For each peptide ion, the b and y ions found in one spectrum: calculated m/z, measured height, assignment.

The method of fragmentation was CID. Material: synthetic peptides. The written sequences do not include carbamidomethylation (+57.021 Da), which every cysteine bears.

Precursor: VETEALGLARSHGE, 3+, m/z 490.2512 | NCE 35
1240.628,1 "y12"
1139.580,1 "y11"
1127.605,1 "b11"
1040.573,1 "b10"
1010.538,1 "y10"
939.501,1 "y9"
884.472,1 "b9"
826.417,6 "y8"
813.435,2 "b8"
769.395,2 "y7"
700.351,3 "b7"
685.339,129 "y13²⁺"
661.347,16 "b13²⁺"
656.311,7 "y6"
643.330,23 "b6"
632.836,11 "b12²⁺"
620.818,1000 "y12²⁺"
585.274,6 "y5"
570.294,81 "y11²⁺"
564.306,3 "b11²⁺"
530.246,3 "b5"
520.790,2 "b10²⁺"
505.773,33 "y10²⁺"
470.254,29 "y9²⁺"
459.209,8 "b4"
429.173,14 "y4"
413.712,31 "y8²⁺"
385.201,9 "y7²⁺"
342.141,4 "y3"
330.166,8 "b3"
328.659,4 "y6²⁺"
293.141,1 "y5²⁺"
229.118,94 "b2"
215.090,1 "y4²⁺"
205.082,3 "y2"
148.060,1 "y1"

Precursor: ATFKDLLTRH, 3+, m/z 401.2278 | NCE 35
1029.584,1 "y8"
890.498,1 "b8"
882.516,1 "y7"
789.451,16 "b7"
754.421,33 "y6"
676.366,216 "b6"
639.394,18 "y5"
565.819,243 "y9²⁺"
563.282,207 "b5"
526.310,97 "y4"
523.803,180 "b9²⁺"
515.296,1000 "y8²⁺"
448.255,15 "b4"
445.753,8 "b8²⁺"
441.761,79 "y7²⁺"
413.226,594 "y3"
395.229,63 "b7²⁺"
377.714,133 "y6²⁺"
338.687,13 "b6²⁺"
320.200,344 "y5²⁺"
320.160,344 "b3"
312.178,57 "y2"
282.145,3 "b5²⁺"
263.658,76 "y4²⁺"
224.631,2 "b4²⁺"
207.116,39 "y3²⁺"
173.092,79 "b2"
156.077,91 "y1"

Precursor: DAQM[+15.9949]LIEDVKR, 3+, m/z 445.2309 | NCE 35
1031.471,1 "b9"
932.403,6 "b8"
872.520,3 "y7"
817.376,7 "b7"
759.436,3 "y6"
688.333,33 "b6"
646.352,24 "y5"
609.829,18 "y10²⁺"
575.249,476 "b5"
574.311,666 "y9²⁺"
517.309,16 "y4"
510.281,1000 "y8²⁺"
462.165,28 "b4"
436.764,328 "y7²⁺"
402.282,13 "y3"
380.222,207 "y6²⁺"
323.680,149 "y5²⁺"
315.130,89 "b3"
303.214,20 "y2"
259.158,55 "y4²⁺"
201.645,55 "y3²⁺"
187.071,127 "b2"
175.119,10 "y1"
152.111,1 "y2²⁺"

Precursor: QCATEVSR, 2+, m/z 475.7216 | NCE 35
822.377,6 "y7"
776.324,3 "b7"
689.292,20 "b6"
662.347,371 "y6"
591.310,433 "y5"
590.224,24 "b5"
490.262,409 "y4"
461.181,1000 "b4"
361.219,575 "y3"
360.134,271 "b3"
331.677,84 "y6²⁺"
296.158,22 "y5²⁺"
289.096,107 "b2"
262.151,646 "y2"
175.119,188 "y1"

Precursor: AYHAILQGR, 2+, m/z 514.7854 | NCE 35
957.526,1 "y8"
854.452,6 "b8"
797.430,29 "b7"
794.463,78 "y7"
669.372,65 "b6"
657.404,516 "y6"
586.367,331 "y5"
556.288,126 "b5"
479.267,69 "y8²⁺"
473.283,236 "y4"
443.204,172 "b4"
399.219,4 "b7²⁺"
397.735,1000 "y7²⁺"
372.167,234 "b3"
360.199,83 "y3"
335.190,1 "b6²⁺"
329.206,3 "y6²⁺"
278.648,1 "b5²⁺"
237.145,1 "y4²⁺"
235.108,8 "b2"
232.140,26 "y2"
222.106,1 "b4²⁺"
175.119,7 "y1"

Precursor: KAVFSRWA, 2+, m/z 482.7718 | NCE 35
875.489,5 "b7"
836.441,1000 "y7"
765.404,796 "y6"
689.409,77 "b6"
666.336,717 "y5"
533.308,13 "b5"
519.267,236 "y4"
446.276,81 "b4"
438.248,145 "b7²⁺"
432.235,41 "y3"
418.724,8 "y7²⁺"
383.206,14 "y6²⁺"
345.208,21 "b6²⁺"
299.208,77 "b3"
276.134,37 "y2"
267.158,1 "b5²⁺"
260.137,5 "y4²⁺"
223.642,1 "b4²⁺"
200.139,90 "b2"

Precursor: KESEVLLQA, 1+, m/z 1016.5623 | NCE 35
927.515,952 "b8"
888.467,8 "y8"
799.456,1000 "b7"
759.425,6 "y7"
686.372,359 "b6"
672.393,6 "y6"
573.288,178 "b5"
543.350,6 "y5"
474.219,29 "b4"
444.282,9 "y4"
345.177,7 "b3"
331.198,2 "y3"

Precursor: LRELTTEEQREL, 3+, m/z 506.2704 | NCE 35
972.500,27 "b8"
904.437,33 "y7"
843.457,160 "b7"
803.389,135 "y6"
714.414,193 "b6"
693.355,850 "b11²⁺"
674.347,589 "y5"
628.833,330 "b10²⁺"
624.309,17 "y10²⁺"
613.367,259 "b5"
550.783,385 "b9²⁺"
545.304,630 "y4"
512.319,67 "b4"
503.246,3 "y8²⁺"
486.753,1000 "b8²⁺"
452.722,185 "y7²⁺"
422.232,376 "b7²⁺"
417.246,333 "y3"
402.198,141 "y6²⁺"
399.235,88 "b3"
357.711,88 "b6²⁺"
337.677,133 "y5²⁺"
307.187,60 "b5²⁺"
273.156,64 "y4²⁺"
270.192,53 "b2"
261.145,24 "y2"
209.126,1 "y3²⁺"
200.121,1 "b3²⁺"

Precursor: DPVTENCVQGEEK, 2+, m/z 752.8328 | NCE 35
1358.553,65 "b12"
1292.579,78 "y11"
1229.510,141 "b11"
1193.510,1000 "y10"
1100.468,36 "b10"
1092.463,506 "y9"
1043.446,297 "b9"
963.420,619 "y8"
915.388,213 "b8"
849.377,265 "y7"
816.319,102 "b7"
695.319,234 "y12²⁺"
689.346,184 "y6"
656.289,123 "b6"
646.793,108 "y11²⁺"
597.259,80 "y10²⁺"
590.278,304 "y5"
546.735,11 "y9²⁺"
542.246,96 "b5"
482.214,9 "y8²⁺"
462.219,491 "y4"
425.192,7 "y7²⁺"
413.203,137 "b4"
405.198,24 "y3"
345.177,7 "y6²⁺"
312.155,244 "b3"
276.155,97 "y2"
213.087,6 "b2"

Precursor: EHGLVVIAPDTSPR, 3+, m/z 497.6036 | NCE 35
1031.552,1 "b10"
856.452,11 "y8"
819.472,316 "b8"
748.435,157 "b7"
743.368,57 "y7"
681.380,3 "y13²⁺"
672.331,693 "y6"
658.846,1 "b13²⁺"
635.351,89 "b6"
610.320,9 "b12²⁺"
575.278,29 "y5"
566.803,32 "b11²⁺"
536.283,14 "b5"
516.280,8 "b10²⁺"
478.264,21 "y9²⁺"
460.251,39 "y4"
458.766,22 "b9²⁺"
437.214,2 "b4"
428.730,50 "y8²⁺"
410.240,713 "b8²⁺"
374.721,169 "b7²⁺"
372.188,240 "y7²⁺"
359.204,21 "y3"
336.669,1000 "y6²⁺"
324.130,1 "b3"
318.179,8 "b6²⁺"
288.143,2 "y5²⁺"
272.172,6 "y2"
267.109,1 "b2"
180.106,1 "y3²⁺"
175.119,2 "y1"

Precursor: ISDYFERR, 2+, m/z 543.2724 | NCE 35
972.453,4 "y7"
911.426,83 "b7"
885.421,9 "y6"
770.394,9 "y5"
755.325,67 "b6"
626.282,12 "b5"
607.331,23 "y4"
486.730,83 "y7²⁺"
479.214,10 "b4"
460.263,19 "y3"
456.217,3 "b7²⁺"
443.214,122 "y6²⁺"
385.701,1000 "y5²⁺"
331.220,268 "y2"
316.150,25 "b3"
304.169,10 "y4²⁺"
201.123,13 "b2"
175.119,83 "y1"